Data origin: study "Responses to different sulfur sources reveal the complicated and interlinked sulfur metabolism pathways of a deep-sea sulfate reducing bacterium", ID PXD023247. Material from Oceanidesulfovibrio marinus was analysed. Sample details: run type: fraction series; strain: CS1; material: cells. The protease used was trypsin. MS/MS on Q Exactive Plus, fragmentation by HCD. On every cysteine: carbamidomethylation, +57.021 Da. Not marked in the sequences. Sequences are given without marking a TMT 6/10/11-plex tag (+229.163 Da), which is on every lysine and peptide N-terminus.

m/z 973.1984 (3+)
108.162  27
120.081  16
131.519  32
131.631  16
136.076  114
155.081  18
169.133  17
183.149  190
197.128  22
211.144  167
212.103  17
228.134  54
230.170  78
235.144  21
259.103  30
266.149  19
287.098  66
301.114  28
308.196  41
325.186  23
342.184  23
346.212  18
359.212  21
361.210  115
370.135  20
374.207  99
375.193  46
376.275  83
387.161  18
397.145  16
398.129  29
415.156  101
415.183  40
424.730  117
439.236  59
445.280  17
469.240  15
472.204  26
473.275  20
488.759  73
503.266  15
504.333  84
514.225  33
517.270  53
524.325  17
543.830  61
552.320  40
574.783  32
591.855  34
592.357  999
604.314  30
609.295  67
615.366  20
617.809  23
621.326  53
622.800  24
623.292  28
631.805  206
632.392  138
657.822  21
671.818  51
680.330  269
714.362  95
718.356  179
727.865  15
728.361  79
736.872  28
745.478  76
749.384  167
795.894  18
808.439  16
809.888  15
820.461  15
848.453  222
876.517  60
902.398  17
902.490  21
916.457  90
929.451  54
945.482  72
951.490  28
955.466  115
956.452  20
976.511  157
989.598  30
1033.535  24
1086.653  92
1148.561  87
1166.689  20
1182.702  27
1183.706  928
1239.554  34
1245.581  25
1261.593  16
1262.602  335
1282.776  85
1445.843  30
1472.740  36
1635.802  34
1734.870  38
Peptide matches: {"MPYQVQGDNPLYVPPLMIQQK": 0.99}
Molecular formula: C128[13C]8H215N29[15N]2O35S2
Theoretical neutral mass: 2916.5647 Da
Precursor mass error: +3.0 ppm
Bond coverage: 18 of 20
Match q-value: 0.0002
Measured neutral mass: 2916.573 Da
Order not fixed by the main ion series: P2-Y3, P10-L11
Fragment matches:
592.357  y8++
1183.706  y8
1262.602  b9
848.453  b5
183.149  int. PL-CO
749.384  b4
211.144  int. PL
976.511  b6
632.392  y3
361.210  b1
136.076  imm. Y
415.156  int. QGDN
374.207  int. PLY
1086.653  y7
1148.561  b8
1282.776  y9
504.333  y2
376.275  y1
230.170  tag ion
745.478  y4
287.098  int. GDN
543.830  y7++
876.517  y5
439.236  int. PPLM
228.134  int. QV
621.326  b3
308.196  int. PPL
552.320  int. PPLMI
1734.870  b13
1472.740  b11
1635.802  b12
1445.843  y10
989.598  y6
301.114  int. QGD
1245.581  b9-NH3
1033.535  b7
342.184  int. PLM
325.186  int. NPL
197.128  int. VP
473.275  int. PLYV
1166.689  y8-NH3
615.366  y3-NH3
212.103  int. NP
169.133  int. VP-CO
820.461  a5